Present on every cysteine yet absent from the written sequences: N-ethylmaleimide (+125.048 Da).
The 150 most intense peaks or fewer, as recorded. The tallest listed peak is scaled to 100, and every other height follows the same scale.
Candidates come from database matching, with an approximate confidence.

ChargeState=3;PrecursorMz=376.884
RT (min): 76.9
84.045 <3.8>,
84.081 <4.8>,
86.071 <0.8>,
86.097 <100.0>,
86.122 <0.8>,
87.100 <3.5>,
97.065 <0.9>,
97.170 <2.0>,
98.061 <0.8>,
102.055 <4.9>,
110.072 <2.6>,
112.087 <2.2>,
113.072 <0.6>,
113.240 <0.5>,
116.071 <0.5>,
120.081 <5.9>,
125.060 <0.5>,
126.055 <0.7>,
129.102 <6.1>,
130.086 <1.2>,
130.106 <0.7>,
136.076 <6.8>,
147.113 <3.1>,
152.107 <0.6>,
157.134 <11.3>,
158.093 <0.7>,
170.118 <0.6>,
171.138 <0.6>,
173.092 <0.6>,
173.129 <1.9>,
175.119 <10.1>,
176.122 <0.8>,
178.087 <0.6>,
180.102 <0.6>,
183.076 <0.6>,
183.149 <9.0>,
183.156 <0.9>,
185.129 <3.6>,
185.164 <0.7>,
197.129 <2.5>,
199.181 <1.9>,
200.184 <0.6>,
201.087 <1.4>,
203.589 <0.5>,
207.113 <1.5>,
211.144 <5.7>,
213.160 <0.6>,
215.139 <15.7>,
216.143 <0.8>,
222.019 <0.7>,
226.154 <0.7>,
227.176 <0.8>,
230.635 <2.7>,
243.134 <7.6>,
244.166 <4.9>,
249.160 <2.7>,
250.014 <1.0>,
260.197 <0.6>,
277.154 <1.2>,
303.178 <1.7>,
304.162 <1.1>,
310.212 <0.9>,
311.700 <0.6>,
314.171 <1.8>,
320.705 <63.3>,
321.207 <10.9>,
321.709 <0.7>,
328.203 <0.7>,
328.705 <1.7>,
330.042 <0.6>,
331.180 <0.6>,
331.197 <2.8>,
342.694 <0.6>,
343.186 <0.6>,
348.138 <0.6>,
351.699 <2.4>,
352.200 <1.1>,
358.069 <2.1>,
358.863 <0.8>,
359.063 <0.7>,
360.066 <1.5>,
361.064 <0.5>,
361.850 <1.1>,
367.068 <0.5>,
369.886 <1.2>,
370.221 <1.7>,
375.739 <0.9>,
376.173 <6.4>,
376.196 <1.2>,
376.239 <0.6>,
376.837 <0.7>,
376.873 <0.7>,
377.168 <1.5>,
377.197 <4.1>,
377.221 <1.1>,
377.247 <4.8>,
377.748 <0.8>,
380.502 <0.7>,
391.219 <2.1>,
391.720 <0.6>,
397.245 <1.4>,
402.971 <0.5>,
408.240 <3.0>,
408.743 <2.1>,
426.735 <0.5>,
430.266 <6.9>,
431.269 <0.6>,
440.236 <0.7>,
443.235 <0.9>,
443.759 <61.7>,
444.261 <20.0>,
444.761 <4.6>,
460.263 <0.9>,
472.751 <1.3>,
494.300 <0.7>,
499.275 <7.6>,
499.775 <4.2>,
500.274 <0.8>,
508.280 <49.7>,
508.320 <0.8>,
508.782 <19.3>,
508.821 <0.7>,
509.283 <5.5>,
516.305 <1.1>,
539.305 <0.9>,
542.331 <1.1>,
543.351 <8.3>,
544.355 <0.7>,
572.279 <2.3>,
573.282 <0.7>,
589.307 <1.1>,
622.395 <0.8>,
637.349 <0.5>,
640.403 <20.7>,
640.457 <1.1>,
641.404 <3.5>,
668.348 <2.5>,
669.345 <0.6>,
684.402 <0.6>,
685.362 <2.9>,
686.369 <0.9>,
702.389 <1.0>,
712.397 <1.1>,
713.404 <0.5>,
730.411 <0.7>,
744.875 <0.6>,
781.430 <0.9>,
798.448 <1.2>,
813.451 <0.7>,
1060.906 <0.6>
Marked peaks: 175.119 (y1+), 304.162 (y2+), 460.263 (y3+), 230.635 (y3++), 589.307 (y4+), 702.389 (y5+), 351.699 (y5++), 408.240 (y6++), 443.759 (y7++), 508.280 (y8++), 243.134 (b2+), 314.171 (b3+), 158.093 (y1-NH3+), 443.235 (y3-NH3+), 572.279 (y4-NH3+), 685.362 (y5-NH3+), 342.694 (y5-H2O++), 343.186 (y5-NH3++), 798.448 (y6-NH3+), 499.275 (y8-H2O++), 215.139 (a2+), 157.134 (AL-CO internal), 173.092 (EA-CO internal), 183.076 (EA-H2O internal), 185.129 (AL internal), 199.181 (LL-CO internal), 201.087 (EA internal), 227.176 (LL internal), 84.045 (Imm-E-H2O), 86.097 (Imm-L/I), 102.055 (Imm-E), 112.087 (Imm-R-NH3), 87.100 (Imm-L/I isotope), 176.122 (y1+ isotope), 200.184 (LL-CO internal isotope), 216.143 (a2+ isotope), 352.200 (y5++ isotope), 408.743 (y6++ isotope), 444.261 (y7++ isotope), 444.761 (y7++ 2nd isotope), 499.775 (y8-H2O++ isotope), 500.274 (y8-H2O++ 2nd isotope), 508.782 (y8++ isotope), 509.283 (y8++ 2nd isotope), 573.282 (y4-NH3+ isotope), 686.369 (y5-NH3+ isotope)
Best hit: LEALLERER
Est. probability: 0.99
Runners-up: none in contention
Matched intensity: 59% | Bonds covered: 8 of 8 | Taxon: Drosophila melanogaster | Neutral mass: 1127.630 Da | Residues the ladder does not order: none

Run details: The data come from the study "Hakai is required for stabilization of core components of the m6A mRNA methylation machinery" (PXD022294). The origin of the sample is Drosophila melanogaster. Sample conditions: strain: S2R+; material: cells; genotype: control knockdown (lacZ dsRNA). Protease for the digest: trypsin. The spectra come from Q Exactive Plus, and fragmentation was by HCD.